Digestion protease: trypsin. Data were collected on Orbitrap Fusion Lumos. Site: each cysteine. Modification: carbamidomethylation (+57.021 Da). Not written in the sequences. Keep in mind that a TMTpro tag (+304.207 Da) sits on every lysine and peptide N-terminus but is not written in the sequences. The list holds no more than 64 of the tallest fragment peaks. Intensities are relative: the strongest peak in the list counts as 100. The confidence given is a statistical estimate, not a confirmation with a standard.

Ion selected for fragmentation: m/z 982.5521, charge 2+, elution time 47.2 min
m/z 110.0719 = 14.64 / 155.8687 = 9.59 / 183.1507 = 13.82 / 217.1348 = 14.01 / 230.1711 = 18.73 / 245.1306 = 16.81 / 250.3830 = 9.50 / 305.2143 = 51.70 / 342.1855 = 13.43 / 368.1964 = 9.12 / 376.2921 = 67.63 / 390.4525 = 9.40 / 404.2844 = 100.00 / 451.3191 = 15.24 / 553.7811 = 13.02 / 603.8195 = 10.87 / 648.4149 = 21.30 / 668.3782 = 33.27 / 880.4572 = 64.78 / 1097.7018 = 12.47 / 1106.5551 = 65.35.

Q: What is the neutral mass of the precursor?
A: By the relation M = (m/z − 1.00728) × 2, M is 1963.090 Da.

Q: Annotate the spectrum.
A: b1 at 404.2844 | a1 at 376.2921 | y7 at 1106.5551 | y5 at 880.4572 | whole tag at 305.2143 | y3 at 668.3782 | b3 at 648.4149 | int(PF) at 245.1306 | y1 at 451.3191 | int(PF-CO) at 217.1348 | int(PFP) at 342.1855 | y7++ at 553.7811

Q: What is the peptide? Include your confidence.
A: VPFPIPEPDGCK
Assignment confidence: 99%

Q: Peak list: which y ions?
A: y1, y3, y5 and y7.